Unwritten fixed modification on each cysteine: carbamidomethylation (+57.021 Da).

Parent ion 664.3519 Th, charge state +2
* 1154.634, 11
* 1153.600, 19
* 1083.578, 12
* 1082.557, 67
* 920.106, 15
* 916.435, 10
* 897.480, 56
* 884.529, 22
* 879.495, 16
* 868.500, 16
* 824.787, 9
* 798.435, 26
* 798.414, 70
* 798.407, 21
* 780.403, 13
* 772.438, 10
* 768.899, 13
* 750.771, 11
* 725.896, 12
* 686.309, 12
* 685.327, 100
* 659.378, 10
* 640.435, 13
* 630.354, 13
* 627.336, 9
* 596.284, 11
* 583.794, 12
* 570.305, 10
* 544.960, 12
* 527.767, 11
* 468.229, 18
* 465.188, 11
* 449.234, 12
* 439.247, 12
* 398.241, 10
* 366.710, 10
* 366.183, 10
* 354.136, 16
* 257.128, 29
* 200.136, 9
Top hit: DHTLFALVQGAVG, probability 0.99
Modifications: none; Elemental formula: C60H94N16O18; Bonds covered: 6 of 12; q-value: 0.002; Source protein: Large ribosomal subunit protein bL27 (rpmA, B8GYX1); Location: 56-68; Organism: Caulobacter vibrioides; Stretches of unproven order: D1-T3, L4-A6, Q9-G10, V12-G13
Ions assigned:
685.327 b6
798.414 b7
1082.557 b10
897.480 b8
1153.600 b11
354.136 b3
780.403 b7-H2O
596.284 b5-H2O
398.241 int(LVQG)

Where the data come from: The biological material was derived from Caulobacter vibrioides NA1000. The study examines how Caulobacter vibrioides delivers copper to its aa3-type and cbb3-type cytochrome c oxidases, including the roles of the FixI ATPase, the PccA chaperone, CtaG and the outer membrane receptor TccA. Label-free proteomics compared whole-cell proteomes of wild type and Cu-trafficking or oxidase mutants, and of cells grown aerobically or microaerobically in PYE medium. The sample: strain: NA1000; material: whole cells. The digesting enzyme was trypsin. Spectra were acquired on timsTOF Pro.